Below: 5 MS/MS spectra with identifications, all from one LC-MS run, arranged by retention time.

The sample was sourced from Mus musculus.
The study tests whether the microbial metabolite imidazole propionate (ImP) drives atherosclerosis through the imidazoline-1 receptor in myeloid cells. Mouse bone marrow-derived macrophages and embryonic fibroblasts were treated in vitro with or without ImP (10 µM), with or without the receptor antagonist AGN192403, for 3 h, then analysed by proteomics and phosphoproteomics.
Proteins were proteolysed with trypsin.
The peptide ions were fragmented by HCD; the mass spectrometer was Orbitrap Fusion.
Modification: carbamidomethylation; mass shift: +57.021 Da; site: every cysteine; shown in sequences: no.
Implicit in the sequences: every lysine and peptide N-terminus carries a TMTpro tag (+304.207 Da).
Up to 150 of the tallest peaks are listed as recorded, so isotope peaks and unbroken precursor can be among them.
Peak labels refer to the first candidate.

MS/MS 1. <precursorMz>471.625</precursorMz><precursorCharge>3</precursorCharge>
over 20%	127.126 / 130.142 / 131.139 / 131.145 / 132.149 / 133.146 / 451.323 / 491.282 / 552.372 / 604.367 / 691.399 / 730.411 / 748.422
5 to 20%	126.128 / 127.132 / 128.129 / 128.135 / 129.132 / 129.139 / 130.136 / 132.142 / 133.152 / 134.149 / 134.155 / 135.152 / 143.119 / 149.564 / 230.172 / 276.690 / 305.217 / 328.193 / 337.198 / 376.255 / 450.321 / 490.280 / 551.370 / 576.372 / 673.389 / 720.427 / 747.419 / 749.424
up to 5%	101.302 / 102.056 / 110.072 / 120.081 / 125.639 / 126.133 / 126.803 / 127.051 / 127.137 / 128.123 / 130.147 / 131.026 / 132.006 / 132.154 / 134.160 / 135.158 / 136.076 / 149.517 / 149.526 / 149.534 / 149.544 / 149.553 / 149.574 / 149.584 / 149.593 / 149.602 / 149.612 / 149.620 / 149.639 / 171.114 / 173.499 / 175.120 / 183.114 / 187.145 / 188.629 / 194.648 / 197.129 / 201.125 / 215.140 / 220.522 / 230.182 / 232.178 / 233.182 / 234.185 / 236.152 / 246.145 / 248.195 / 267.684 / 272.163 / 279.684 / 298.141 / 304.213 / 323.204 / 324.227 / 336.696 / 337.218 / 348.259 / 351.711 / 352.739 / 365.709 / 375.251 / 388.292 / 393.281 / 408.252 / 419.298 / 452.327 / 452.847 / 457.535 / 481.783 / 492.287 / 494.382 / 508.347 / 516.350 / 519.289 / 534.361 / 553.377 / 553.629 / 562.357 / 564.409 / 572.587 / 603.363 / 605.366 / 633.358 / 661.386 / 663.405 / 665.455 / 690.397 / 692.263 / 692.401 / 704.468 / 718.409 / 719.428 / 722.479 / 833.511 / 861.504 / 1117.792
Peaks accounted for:
- 451.323: y1
- 552.372: y2
- 276.690: y2²⁺
- 665.455: y3
- 722.479: y4
- 376.255: b1
- 491.282: b2
- 604.367: b3
- 691.399: b4
- 748.422: b5
- 861.504: b6
- 534.361: y2-H2O
- 267.684: y2-H2O²⁺
- 324.227: y3-H2O²⁺
- 704.468: y4-H2O
- 352.739: y4-H2O²⁺
- 673.389: b4-H2O
- 730.411: b5-H2O
- 348.259: a1
- 576.372: a3
- 663.405: a4
- 720.427: a5
- 833.511: a6
- 143.119: internal-GI-CO
- 171.114: internal-GI
- 183.114: internal-LS-H2O
- 187.145: internal-IT-CO
- 197.129: internal-IT-H2O
- 201.125: internal-LS
- 215.140: internal-IT
- 272.163: internal-GIT
- 305.217: tag ion
- 126.128: reporter
- 126.133: reporter
- 127.126: reporter
- 127.132: reporter
- 127.137: reporter
- 128.123: reporter
- 128.129: reporter
- 128.135: reporter
- 129.132: reporter
- 129.139: reporter
- 130.136: reporter
- 130.142: reporter
- 130.147: reporter
- 131.139: reporter
- 131.145: reporter
- 132.142: reporter
- 132.149: reporter
- 132.154: reporter
- 133.146: reporter
- 133.152: reporter
- 134.149: reporter
- 134.155: reporter
- 134.160: reporter
- 135.152: reporter
- 135.158: reporter
- 452.327: y1 isotope
- 492.287: b2 isotope
- 553.377: y2 isotope
- 605.366: b3 isotope
- 692.401: b4 isotope
- 749.424: b5 isotope
Hits: {"ADLSGITK": 0.99}
Cleavages seen: 7 of 7
Source protein: Alpha-1-antiproteinase (SERPINA1, P34955)
Measured neutral mass: 1411.853 Da

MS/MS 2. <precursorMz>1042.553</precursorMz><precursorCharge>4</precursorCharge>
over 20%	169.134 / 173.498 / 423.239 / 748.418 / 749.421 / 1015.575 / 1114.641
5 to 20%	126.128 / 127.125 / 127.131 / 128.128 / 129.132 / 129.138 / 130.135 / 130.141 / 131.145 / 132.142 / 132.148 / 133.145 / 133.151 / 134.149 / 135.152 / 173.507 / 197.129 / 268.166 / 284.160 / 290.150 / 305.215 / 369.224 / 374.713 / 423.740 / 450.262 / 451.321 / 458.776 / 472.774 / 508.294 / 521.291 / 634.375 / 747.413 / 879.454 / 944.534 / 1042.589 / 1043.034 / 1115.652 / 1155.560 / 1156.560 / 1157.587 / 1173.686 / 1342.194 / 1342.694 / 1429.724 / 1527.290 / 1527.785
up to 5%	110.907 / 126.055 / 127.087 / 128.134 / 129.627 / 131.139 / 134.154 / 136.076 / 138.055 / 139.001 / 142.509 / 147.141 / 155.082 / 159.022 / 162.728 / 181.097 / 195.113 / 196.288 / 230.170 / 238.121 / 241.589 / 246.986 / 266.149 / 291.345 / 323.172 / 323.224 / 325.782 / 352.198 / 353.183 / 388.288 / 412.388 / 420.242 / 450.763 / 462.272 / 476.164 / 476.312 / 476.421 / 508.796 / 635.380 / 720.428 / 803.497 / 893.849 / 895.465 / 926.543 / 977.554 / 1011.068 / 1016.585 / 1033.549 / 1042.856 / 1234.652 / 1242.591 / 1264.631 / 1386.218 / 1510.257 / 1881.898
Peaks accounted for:
- 369.224: y3
- 1155.560: y10
- 1242.591: y11
- 1342.194: y23²⁺
- 1527.290: y27²⁺
- 420.242: b1
- 521.291: b2
- 634.375: b3
- 748.418: b4
- 944.534: b6
- 1015.575: b7
- 1114.641: b8
- 352.198: y3-NH3
- 266.149: internal-PVS-H2O
- 268.166: internal-PVA
- 284.160: internal-PVS
- 353.183: internal-PSPA
- 803.497: internal-PTATK
- 305.215: tag ion
- 126.128: reporter
- 127.125: reporter
- 127.131: reporter
- 128.128: reporter
- 128.134: reporter
- 129.132: reporter
- 129.138: reporter
- 130.135: reporter
- 130.141: reporter
- 131.139: reporter
- 131.145: reporter
- 132.142: reporter
- 132.148: reporter
- 133.145: reporter
- 133.151: reporter
- 134.149: reporter
- 134.154: reporter
- 135.152: reporter
- 635.380: b3 isotope
- 749.421: b4 isotope
- 1016.585: b7 isotope
- 1115.652: b8 isotope
- 1156.560: y10 isotope
- 1342.694: y23²⁺ isotope
- 1527.785: y27²⁺ isotope
Hits: {"DTLNPVAVPVSSPTATKPSPANTASPCTSNINPPR": 0.90}
Cleavages seen: 11 of 34
Source protein: La-related protein 4 (Larp4, Q8BWW4)
Measured neutral mass: 4166.183 Da

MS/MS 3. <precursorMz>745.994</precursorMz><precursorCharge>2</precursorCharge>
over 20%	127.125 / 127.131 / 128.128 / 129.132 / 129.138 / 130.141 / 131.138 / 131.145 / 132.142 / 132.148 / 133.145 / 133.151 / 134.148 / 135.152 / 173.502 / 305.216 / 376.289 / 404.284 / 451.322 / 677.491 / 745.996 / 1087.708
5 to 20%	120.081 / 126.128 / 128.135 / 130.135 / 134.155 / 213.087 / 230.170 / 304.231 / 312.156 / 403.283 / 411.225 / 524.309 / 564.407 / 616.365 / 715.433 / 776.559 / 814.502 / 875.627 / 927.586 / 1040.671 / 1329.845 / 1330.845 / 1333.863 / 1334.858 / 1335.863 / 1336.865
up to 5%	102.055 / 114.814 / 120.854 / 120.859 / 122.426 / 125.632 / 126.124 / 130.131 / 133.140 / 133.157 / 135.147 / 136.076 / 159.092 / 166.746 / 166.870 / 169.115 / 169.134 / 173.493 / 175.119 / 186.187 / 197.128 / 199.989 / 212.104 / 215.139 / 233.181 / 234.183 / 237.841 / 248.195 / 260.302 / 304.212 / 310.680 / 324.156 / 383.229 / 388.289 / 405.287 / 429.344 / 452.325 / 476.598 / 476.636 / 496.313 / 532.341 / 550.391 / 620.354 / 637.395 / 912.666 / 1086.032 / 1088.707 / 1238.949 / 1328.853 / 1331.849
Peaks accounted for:
- 451.322: y1
- 564.407: y2
- 677.491: y3
- 776.559: y4
- 875.627: y5
- 1087.708: y7
- 404.284: b1
- 616.365: b3
- 715.433: b4
- 814.502: b5
- 927.586: b6
- 1040.671: b7
- 376.289: a1
- 745.996: p²⁺
- 213.087: internal-PD
- 312.156: internal-PDV
- 411.225: internal-PDVV
- 524.309: internal-PDVVL
- 637.395: internal-PDVVLI
- 305.216: tag ion
- 126.124: reporter
- 126.128: reporter
- 127.125: reporter
- 127.131: reporter
- 128.128: reporter
- 128.135: reporter
- 129.132: reporter
- 129.138: reporter
- 130.131: reporter
- 130.135: reporter
- 130.141: reporter
- 131.138: reporter
- 131.145: reporter
- 132.142: reporter
- 132.148: reporter
- 133.140: reporter
- 133.145: reporter
- 133.151: reporter
- 133.157: reporter
- 134.148: reporter
- 134.155: reporter
- 135.147: reporter
- 135.152: reporter
- 405.287: b1 isotope
- 452.325: y1 isotope
- 1088.707: y7 isotope
Hits: {"VPDVVLIK": 0.99}
Cleavages seen: 6 of 7
Source protein: 60S ribosomal export protein NMD3 (Nmd3, Q99L48)
Measured neutral mass: 1489.973 Da

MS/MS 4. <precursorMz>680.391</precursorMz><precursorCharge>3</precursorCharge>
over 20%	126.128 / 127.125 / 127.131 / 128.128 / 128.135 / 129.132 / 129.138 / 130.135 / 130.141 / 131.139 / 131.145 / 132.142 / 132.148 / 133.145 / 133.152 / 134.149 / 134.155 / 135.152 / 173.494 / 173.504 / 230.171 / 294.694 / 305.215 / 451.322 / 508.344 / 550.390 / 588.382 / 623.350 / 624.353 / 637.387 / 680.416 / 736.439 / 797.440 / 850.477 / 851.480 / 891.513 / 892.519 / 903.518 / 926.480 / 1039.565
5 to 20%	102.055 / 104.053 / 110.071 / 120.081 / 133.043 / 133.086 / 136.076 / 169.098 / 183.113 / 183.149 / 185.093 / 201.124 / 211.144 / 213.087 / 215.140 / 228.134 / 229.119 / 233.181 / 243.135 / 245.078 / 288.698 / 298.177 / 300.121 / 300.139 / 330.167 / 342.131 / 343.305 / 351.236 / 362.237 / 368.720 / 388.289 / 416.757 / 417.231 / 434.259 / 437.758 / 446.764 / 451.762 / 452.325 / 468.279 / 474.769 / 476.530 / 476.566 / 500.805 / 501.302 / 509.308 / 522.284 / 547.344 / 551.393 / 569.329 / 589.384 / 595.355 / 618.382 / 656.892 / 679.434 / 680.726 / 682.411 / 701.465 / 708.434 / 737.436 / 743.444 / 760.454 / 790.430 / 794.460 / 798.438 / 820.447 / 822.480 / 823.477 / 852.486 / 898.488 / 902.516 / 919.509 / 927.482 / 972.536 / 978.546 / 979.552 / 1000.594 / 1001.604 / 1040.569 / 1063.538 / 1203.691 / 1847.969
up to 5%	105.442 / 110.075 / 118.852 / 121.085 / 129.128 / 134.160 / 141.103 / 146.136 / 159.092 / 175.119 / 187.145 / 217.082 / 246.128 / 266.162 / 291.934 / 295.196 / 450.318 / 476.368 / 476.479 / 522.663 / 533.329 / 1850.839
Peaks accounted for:
- 451.322: y1
- 588.382: y2
- 294.694: y2²⁺
- 701.465: y3
- 351.236: y3²⁺
- 416.757: y4²⁺
- 1000.594: y6
- 500.805: y6²⁺
- 468.279: b1
- 569.329: b2
- 682.411: b3
- 797.440: b4
- 926.480: b5
- 1039.565: b6
- 898.488: a5
- 300.139: internal-PAM
- 330.167: internal-TLD
- 102.055: immonium E
- 104.053: immonium M
- 110.071: immonium H
- 136.076: immonium Y
- 305.215: tag ion
- 126.128: reporter
- 127.125: reporter
- 127.131: reporter
- 128.128: reporter
- 128.135: reporter
- 129.128: reporter
- 129.132: reporter
- 129.138: reporter
- 130.135: reporter
- 130.141: reporter
- 131.139: reporter
- 131.145: reporter
- 132.142: reporter
- 132.148: reporter
- 133.145: reporter
- 133.152: reporter
- 134.149: reporter
- 134.155: reporter
- 134.160: reporter
- 135.152: reporter
- 295.196: y2²⁺ isotope
- 452.325: y1 isotope
- 501.302: y6²⁺ isotope
- 589.384: y2 isotope
- 798.438: b4 isotope
- 927.482: b5 isotope
- 1001.604: y6 isotope
- 1040.569: b6 isotope
Hits: {"YTLDELPAMLHK": 0.99}
Cleavages seen: 10 of 11
Source protein: Lysine-specific demethylase 5C (Kdm5c, P41230)
Measured neutral mass: 2038.151 Da
Further peaks fit a co-eluting peptide: EIADGLCLEVEGK/3 at m/z 681.04, with y2 508.344, b2 547.344, b3 618.382, y3 637.387, b5 790.430, b6 903.518, b7 1063.538

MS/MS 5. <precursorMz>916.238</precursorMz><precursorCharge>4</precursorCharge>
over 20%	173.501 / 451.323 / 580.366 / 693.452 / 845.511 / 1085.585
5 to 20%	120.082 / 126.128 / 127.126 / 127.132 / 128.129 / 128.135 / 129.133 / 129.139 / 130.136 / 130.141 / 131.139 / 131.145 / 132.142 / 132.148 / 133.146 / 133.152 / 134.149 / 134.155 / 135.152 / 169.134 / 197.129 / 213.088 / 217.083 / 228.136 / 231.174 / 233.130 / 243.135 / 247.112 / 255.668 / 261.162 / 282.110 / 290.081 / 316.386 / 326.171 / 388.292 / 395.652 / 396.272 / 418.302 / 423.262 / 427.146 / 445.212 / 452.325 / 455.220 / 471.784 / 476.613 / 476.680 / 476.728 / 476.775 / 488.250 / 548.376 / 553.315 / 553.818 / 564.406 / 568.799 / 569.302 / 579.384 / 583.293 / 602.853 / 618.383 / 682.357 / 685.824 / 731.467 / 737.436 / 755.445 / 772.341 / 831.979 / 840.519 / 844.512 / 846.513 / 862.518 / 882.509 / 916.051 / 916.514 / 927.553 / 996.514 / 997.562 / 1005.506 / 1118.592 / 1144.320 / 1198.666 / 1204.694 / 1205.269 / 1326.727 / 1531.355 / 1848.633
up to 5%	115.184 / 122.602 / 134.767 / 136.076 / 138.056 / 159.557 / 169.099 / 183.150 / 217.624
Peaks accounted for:
- 451.323: y1
- 580.366: y2
- 693.452: y3
- 840.519: y4
- 927.553: y5
- 418.302: b1
- 618.383: b3
- 731.467: b4
- 845.511: b5
- 1204.694: b8
- 326.171: internal-PLD
- 455.220: internal-PLDE
- 488.250: internal-LNPY
- 120.082: immonium F
- 136.076: immonium Y
- 126.128: reporter
- 127.126: reporter
- 127.132: reporter
- 128.129: reporter
- 128.135: reporter
- 129.133: reporter
- 129.139: reporter
- 130.136: reporter
- 130.141: reporter
- 131.139: reporter
- 131.145: reporter
- 132.142: reporter
- 132.148: reporter
- 133.146: reporter
- 133.152: reporter
- 134.149: reporter
- 134.155: reporter
- 135.152: reporter
- 452.325: y1 isotope
- 846.513: b5 isotope
Hits: {"IAELNPYVQVSSSSAPLDETTDLSFLEK": 0.90}
Cleavages seen: 10 of 27
Source protein: Ubiquitin-like modifier-activating enzyme 6 (Uba6, Q8C7R4)
Measured neutral mass: 3660.923 Da